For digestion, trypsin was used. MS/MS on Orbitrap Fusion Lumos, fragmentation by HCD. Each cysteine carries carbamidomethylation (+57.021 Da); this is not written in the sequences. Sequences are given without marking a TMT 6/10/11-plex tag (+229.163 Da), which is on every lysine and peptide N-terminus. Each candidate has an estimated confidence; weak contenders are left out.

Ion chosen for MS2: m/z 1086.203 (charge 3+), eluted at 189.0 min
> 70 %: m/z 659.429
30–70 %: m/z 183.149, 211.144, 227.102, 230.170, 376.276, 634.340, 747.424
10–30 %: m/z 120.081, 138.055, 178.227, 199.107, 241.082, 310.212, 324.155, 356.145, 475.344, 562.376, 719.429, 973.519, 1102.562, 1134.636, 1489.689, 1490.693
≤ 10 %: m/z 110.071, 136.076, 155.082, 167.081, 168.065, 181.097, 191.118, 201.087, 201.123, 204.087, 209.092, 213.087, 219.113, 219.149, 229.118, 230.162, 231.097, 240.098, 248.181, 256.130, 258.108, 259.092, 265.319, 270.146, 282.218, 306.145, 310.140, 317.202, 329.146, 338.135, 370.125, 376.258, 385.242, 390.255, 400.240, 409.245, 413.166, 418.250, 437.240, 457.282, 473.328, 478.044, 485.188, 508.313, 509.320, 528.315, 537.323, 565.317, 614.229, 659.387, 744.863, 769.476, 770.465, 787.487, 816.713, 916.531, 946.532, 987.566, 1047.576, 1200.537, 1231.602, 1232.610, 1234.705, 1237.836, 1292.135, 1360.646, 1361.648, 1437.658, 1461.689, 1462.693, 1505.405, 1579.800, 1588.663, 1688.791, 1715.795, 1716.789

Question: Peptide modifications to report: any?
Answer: Yes. To be listed: phosphorylation on S4.

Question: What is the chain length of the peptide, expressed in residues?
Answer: Length: 24 residues.

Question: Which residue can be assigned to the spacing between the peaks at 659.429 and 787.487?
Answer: The spacing of 128.058 matches glutamine (Q), whose residue mass is 128.059.

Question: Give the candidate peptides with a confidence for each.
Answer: STFS(ph)LPEEEEEPEPLVFAEQPSVK
Est. probability: 99%
Lower-ranked matches: none close

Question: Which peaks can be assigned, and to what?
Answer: 659.43 is y_4, 747.42 is b_5-H3PO4, 230.17 is whole tag, 376.28 is y_1, 227.10 is PE internal, 211.14 is LP internal, 634.34 is b_4-H3PO4, 183.15 is LP-CO internal, 199.11 is PE-CO internal, 1490.69 is b_11-H3PO4 isotope, 1489.69 is b_11-H3PO4, 310.21 is PLV internal, 562.38 is y_3, 1134.64 is y_8, 241.08 is EE-H2O internal, 120.08 is imm(F), 356.15 is PEE internal, 324.16 is PEP internal, 973.52 is b_7-H3PO4, 475.34 is y_2, 1102.56 is b_8-H3PO4, 418.25 is b_2, 987.57 is y_7, 1361.65 is b_10-H3PO4 isotope, 219.11 is FA internal, 1360.65 is b_10-H3PO4, 770.47 is y_5-NH3, 485.19 is PEEE internal, 916.53 is y_6, 191.12 is FA-CO internal, 201.09 is AE internal, 787.49 is y_5, 209.09 is PE-H2O internal, 259.09 is EE internal, 1716.79 is b_13-H3PO4 isotope, 437.24 is PEPL internal, 565.32 is b_3, 240.10 is EQ-H2O internal, 258.11 is EQ internal, 1461.69 is y_23-H2O^2, 338.14 is PEE-H2O internal, 537.32 is a_3, 317.20 is b_1, 1200.54 is b_8, 457.28 is PLVF internal, 769.48 is y_5-H2O, 614.23 is PEEEE internal, 1231.60 is b_9-H3PO4, 1715.80 is b_13-H3PO4, 385.24 is y_5-H2O^2, 329.15 is AEQ internal, 400.24 is b_2-H2O, 528.32 is PLVFA internal, 390.26 is a_2, 231.10 is EE-CO internal, 306.15 is PEP-H2O internal

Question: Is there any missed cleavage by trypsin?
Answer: There are none.

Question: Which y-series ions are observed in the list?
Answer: y1, y2, y3, y4, y5, y6, y7 and y8.